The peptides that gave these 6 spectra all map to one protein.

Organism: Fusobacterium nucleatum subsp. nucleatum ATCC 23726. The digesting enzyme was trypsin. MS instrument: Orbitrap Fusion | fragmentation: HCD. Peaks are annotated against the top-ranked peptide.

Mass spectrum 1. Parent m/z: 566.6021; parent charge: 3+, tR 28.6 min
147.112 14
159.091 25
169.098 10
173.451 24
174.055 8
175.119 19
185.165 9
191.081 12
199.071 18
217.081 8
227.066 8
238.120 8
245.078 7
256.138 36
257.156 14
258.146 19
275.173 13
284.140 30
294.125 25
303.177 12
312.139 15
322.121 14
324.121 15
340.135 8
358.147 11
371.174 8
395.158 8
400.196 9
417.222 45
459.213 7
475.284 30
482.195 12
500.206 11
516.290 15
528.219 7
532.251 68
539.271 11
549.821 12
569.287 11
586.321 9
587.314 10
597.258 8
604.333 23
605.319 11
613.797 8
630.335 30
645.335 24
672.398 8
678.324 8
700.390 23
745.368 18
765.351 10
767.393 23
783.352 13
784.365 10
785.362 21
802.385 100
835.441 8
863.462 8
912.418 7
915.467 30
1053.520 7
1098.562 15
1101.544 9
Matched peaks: 175.119 y1+ | 303.177 y3+ | 417.222 y4+ | 516.290 y5+ | 630.335 y6+ | 745.368 y7+ | 802.385 y8+ | 915.467 y9+ | 1101.544 y10+ | 245.078 b2+ | 500.206 b5+ | 597.258 b6+ | 400.196 y4-NH3+ | 784.365 y8-H2O+ | 785.362 y8-NH3+ | 227.066 b2-H2O+ | 324.121 b3-H2O+ | 395.158 b4-H2O+ | 482.195 b5-H2O+ | 217.081 a2+ | 371.174 int. SPW | 159.091 imm W
Peptide: EDPASPWLGDNVNAGR
Confidence in the match: 99%

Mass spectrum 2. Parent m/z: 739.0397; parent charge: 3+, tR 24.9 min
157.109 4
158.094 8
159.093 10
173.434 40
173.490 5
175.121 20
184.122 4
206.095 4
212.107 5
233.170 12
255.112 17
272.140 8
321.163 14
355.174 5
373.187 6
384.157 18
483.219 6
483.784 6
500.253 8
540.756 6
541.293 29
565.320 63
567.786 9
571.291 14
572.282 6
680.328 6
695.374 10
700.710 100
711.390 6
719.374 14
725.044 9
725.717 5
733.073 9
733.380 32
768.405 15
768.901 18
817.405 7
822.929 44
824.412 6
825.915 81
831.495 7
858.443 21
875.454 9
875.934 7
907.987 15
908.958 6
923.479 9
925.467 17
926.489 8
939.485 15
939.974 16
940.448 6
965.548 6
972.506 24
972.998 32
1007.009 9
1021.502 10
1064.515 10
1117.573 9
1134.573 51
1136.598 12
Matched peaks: 175.121 y1+ | 565.320 y4+ | 923.479 y8+ | 1134.573 y10+ | 567.786 y10++ | 822.929 y14++ | 858.443 y15++ | 907.987 y16++ | 972.506 y17++ | 700.710 y18+++ | 272.140 b2+ | 500.253 b4+ | 571.291 b5+ | 925.467 b8+ | 541.293 b9++ | 768.405 b14++ | 825.915 b15++ | 875.454 b16++ | 939.485 b17++ | 157.109 y1-H2O+ | 158.094 y1-NH3+ | 321.163 y2-NH3+ | 255.112 b2-NH3+ | 384.157 b3-NH3+ | 817.405 b15-NH3++ | 373.187 a3+ | 733.380 precursor-NH3+++ | 212.107 int. PN | 159.093 imm W | 768.901 b14++ M+1
Peptide: DREVAPAWRPNGSVDVQYR
Confidence in the match: 99%

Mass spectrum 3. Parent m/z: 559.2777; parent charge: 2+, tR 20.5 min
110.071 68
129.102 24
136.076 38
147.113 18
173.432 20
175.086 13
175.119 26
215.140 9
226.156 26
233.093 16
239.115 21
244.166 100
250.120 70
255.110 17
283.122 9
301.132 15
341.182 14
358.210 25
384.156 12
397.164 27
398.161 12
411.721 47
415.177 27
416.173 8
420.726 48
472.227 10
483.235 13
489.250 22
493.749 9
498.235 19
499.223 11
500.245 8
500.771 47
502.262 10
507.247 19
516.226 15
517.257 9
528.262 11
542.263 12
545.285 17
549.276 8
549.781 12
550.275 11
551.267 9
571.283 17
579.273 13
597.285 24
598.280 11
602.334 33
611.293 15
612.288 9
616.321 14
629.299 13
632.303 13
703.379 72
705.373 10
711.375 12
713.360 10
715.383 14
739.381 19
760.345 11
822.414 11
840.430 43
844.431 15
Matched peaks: 147.113 y1+ | 244.166 y2+ | 358.210 y3+ | 489.250 y4+ | 602.334 y5+ | 703.379 y6+ | 840.430 y7+ | 420.726 y7++ | 502.262 y8++ | 415.177 b3+ | 516.226 b4+ | 629.299 b5+ | 760.345 b6+ | 129.102 y1-H2O+ | 226.156 y2-H2O+ | 341.182 y3-NH3+ | 472.227 y4-NH3+ | 822.414 y7-H2O+ | 411.721 y7-H2O++ | 493.749 y8-NH3++ | 397.164 b3-H2O+ | 611.293 b5-H2O+ | 612.288 b5-NH3+ | 250.120 a2+ | 550.275 precursor-H2O++ | 215.140 int. TL | 239.115 int. HT | 301.132 int. YH | 110.071 imm H | 136.076 imm Y
Peptide: NYHTLMNPK
Confidence in the match: 99%

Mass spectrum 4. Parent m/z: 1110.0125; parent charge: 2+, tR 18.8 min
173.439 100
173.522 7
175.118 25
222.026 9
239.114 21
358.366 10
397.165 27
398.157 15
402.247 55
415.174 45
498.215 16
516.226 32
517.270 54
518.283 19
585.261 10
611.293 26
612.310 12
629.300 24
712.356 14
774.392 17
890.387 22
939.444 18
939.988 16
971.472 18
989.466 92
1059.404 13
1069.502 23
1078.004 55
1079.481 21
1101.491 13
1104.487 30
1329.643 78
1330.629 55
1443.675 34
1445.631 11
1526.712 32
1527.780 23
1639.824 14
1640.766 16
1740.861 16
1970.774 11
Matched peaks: 175.118 y1+ | 402.247 y3+ | 517.270 y4+ | 989.466 y9+ | 1104.487 y10+ | 1329.643 y12+ | 1443.675 y13+ | 971.472 y17++ | 415.174 b3+ | 516.226 b4+ | 629.300 b5+ | 890.387 b7+ | 1445.631 b12+ | 1526.712 y14-CH4SO+ | 1740.861 y16-CH4SO+ | 397.165 b3-H2O+ | 498.215 b4-H2O+ | 611.293 b5-H2O+ | 1101.491 precursor-NH3++ | 239.114 int. HT
Peptide: NYHTLM[Oxidation]NPKDSQAADDQVR
Confidence in the match: 99%

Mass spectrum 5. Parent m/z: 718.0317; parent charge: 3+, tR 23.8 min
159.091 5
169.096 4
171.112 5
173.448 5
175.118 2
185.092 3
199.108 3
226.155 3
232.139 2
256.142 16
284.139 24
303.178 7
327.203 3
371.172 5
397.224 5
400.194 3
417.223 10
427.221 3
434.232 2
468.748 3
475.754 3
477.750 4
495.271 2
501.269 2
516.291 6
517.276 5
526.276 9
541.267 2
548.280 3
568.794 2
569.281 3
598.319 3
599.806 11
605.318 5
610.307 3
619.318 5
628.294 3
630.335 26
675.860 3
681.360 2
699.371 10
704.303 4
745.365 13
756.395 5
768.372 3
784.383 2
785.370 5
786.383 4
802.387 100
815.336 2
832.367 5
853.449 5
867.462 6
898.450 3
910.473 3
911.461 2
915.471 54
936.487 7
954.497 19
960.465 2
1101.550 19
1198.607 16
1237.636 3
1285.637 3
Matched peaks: 175.118 y1+ | 232.139 y2+ | 303.178 y3+ | 417.223 y4+ | 516.291 y5+ | 630.335 y6+ | 745.365 y7+ | 802.387 y8+ | 915.471 y9+ | 1101.550 y10+ | 1198.607 y11+ | 599.806 y11++ | 1285.637 y12+ | 199.108 b2+ | 327.203 b3+ | 699.371 b6+ | 867.462 b8+ | 434.232 b8++ | 954.497 b9+ | 477.750 b9++ | 526.276 b10++ | 1237.636 b11+ | 619.318 b11++ | 675.860 b12++ | 400.194 y4-NH3+ | 784.383 y8-H2O+ | 898.450 y9-NH3+ | 681.360 b6-H2O+ | 936.487 b9-H2O+ | 468.748 b9-H2O++ | 517.276 b10-H2O++ | 610.307 b11-H2O++ | 171.112 a2+ | 169.096 int. PA | 185.092 int. SP | 226.155 int. PK | 284.139 int. PW | 371.172 int. SPW | 397.224 int. PWL | 501.269 int. KKED | 598.319 int. PKKED | 159.091 imm W
Peptide: TPKKEDPASPWLGDNVNAGR
Confidence in the match: 99%

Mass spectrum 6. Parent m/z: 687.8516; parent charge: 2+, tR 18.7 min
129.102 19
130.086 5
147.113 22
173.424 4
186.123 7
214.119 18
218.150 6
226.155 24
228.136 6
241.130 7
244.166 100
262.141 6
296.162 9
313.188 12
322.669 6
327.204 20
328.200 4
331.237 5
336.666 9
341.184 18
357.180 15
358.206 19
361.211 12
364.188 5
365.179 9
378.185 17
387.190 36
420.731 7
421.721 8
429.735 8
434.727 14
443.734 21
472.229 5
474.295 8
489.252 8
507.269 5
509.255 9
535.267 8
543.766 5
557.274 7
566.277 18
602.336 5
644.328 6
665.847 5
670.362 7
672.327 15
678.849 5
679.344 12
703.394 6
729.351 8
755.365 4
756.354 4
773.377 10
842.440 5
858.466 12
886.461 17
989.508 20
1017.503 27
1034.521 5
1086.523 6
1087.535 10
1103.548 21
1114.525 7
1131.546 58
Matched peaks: 147.113 y1+ | 244.166 y2+ | 358.206 y3+ | 489.252 y4+ | 602.336 y5+ | 703.394 y6+ | 420.731 y7++ | 535.267 b4+ | 672.327 b5+ | 336.666 b5++ | 773.377 b6+ | 387.190 b6++ | 886.461 b7+ | 443.734 b7++ | 1017.503 b8+ | 509.255 b8++ | 1131.546 b9+ | 566.277 b9++ | 129.102 y1-H2O+ | 130.086 y1-NH3+ | 226.155 y2-H2O+ | 341.184 y3-NH3+ | 472.229 y4-NH3+ | 241.130 b2-NH3+ | 755.365 b6-H2O+ | 756.354 b6-NH3+ | 378.185 b6-H2O++ | 434.727 b7-H2O++ | 1114.525 b9-NH3+ | 557.274 b9-H2O++ | 507.269 a4+ | 644.328 a5+ | 858.466 a7+ | 989.508 a8+ | 1103.548 a9+ | 678.849 precursor-H2O++ | 679.344 precursor-NH3++
Peptide: TRNYHTLMNPK
Confidence in the match: 99%

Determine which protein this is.
Major outer membrane protein (HMPREF0397_1003, D5RCR8).

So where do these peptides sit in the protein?
DREVAPAWRPNGSVDVQYR (47-65), TPKKEDPASPWLGDNVNAGR (74-93), EDPASPWLGDNVNAGR (78-93), TRNYHTLMNPK (112-122), NYHTLMNPK (114-122), NYHTLMNPKDSQAADDQVR (114-132).

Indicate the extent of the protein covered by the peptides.
16% of the sequence (60 out of 368 residues).